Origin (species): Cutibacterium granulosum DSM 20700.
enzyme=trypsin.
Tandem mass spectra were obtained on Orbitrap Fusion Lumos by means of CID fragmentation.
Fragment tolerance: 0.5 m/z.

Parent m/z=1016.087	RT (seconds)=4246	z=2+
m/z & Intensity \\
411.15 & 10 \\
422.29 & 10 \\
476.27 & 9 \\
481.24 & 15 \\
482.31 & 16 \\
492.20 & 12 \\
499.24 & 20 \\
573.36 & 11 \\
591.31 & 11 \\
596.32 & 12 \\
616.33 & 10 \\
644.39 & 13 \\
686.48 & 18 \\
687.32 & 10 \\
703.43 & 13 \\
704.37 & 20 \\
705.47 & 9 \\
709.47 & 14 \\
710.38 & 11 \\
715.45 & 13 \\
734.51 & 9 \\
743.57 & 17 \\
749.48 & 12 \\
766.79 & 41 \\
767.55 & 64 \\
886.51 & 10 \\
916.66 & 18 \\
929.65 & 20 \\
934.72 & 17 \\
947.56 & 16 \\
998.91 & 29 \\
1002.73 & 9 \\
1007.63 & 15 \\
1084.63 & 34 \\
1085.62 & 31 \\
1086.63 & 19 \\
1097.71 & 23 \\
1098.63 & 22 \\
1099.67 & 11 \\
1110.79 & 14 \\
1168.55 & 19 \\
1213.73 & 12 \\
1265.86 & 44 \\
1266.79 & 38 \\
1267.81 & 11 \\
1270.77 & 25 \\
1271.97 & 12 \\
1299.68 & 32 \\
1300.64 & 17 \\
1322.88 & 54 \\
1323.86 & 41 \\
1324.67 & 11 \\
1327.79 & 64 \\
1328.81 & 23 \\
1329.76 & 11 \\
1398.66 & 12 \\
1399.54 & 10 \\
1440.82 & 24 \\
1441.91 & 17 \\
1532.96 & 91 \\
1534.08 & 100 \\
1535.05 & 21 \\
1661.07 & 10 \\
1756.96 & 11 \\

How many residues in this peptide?
Number of residues: 20.

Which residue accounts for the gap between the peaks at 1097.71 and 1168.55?
Between the peaks lies a gap of 70.84, matching alanine (A), for which the residue mass is 71.04.

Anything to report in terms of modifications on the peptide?
Nope.

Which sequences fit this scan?
VTVAQPIGPAPALLNIVDSR, 0.99

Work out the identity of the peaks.
476.27 → y4
481.24 → b5-18
482.31 → b5-17
499.24 → b5
596.32 → b6
686.48 → y6-17
687.32 → y6-17 iso1
703.43 → y6
709.47 → b7
749.48 → b8-17
766.79 → b8 or y15^2
929.65 → y8
934.72 → b10
1084.63 → b12-18
1097.71 → y10
1168.55 → y11
1265.86 → y12
1266.79 → y12 iso1
1322.88 → y13
1323.86 → y13 iso1
1532.96 → y15
1534.08 → y15 iso1
1661.07 → y16